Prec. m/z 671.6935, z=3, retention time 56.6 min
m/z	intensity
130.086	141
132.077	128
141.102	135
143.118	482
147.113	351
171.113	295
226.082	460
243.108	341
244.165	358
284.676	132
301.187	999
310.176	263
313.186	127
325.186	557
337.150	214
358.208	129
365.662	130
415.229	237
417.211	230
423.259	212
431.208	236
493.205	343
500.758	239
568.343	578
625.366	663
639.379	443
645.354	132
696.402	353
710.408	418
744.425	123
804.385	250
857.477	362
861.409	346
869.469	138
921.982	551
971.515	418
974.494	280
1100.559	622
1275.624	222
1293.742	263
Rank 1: VAPEEHPTLLTE[Carbamidomethyl]APLNPK (less likely, 35%); alternatively VAPEEH[Carbamidomethyl]PTLLTEAPLNPK (less likely, 10%)
Too few site-determining ions to place the modification firmly.
Neutral mass: 2012.059 Da
Peak annotations, taking the likeliest candidate:
* 130.086 = y1-NH3
* 143.118 = a2
* 147.113 = y1
* 171.113 = b2
* 244.165 = y2
* 284.676 = y5^2
* 325.186 = PLN internal
* 358.208 = y3
* 431.208 = b8^2
* 493.205 = PEEH internal
* 568.343 = y5
* 639.379 = y6
* 861.409 = b8
* 921.982 = y16^2
* 974.494 = b9

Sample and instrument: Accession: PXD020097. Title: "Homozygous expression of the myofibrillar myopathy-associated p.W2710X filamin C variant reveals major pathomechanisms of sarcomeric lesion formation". This one is from Mus musculus. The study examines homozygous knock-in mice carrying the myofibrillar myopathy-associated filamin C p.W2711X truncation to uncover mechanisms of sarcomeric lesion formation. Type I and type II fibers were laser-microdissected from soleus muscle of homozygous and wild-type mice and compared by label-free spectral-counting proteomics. Sample conditions: material: soleus muscle fiber sarcoplasm, laser-microdissected; extract: tryptic digest. Peptides were produced with trypsin as the protease. Recorded on Q Exactive.